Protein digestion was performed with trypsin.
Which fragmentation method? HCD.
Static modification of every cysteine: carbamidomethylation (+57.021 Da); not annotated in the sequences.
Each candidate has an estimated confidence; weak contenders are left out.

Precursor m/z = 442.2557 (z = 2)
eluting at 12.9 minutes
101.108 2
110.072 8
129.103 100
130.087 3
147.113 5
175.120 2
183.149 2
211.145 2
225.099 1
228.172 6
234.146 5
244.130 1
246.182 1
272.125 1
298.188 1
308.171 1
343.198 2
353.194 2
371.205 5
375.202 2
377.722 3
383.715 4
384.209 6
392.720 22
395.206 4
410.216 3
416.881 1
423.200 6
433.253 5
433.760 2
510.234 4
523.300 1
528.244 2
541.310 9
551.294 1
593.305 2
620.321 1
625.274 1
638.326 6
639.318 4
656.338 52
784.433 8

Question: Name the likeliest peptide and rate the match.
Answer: VKN(+0.98)GLHSK
Posterior probability: 99%

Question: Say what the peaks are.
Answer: immonium K at 101.108, immonium H at 110.072, y1-H2O+ at 129.103, y1-NH3+ at 130.087, y1+ at 147.113, b2-NH3+ at 211.145, internal-HS at 225.099, b2+ at 228.172, y2+ at 234.146, internal-KN(+0.98) at 244.130, internal-GLH at 308.171, b3+ at 343.198, y3-H2O+ at 353.194, y3+ at 371.205, y7-H2O++ at 383.715, y7-NH3++ at 384.209, y7++ at 392.720, internal-GLHS at 395.206, internal-N(+0.98)GLH at 423.200, p-H2O++ at 433.253, y5-H2O+ at 523.300, y5+ at 541.310, y6-H2O+ at 638.326, y6+ at 656.338, y7+ at 784.433

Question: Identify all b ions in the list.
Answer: b2 and b3.

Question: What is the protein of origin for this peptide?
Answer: Fibroblast growth factor-binding protein 1 (FGFBP1, Q14512), residues 27 to 34.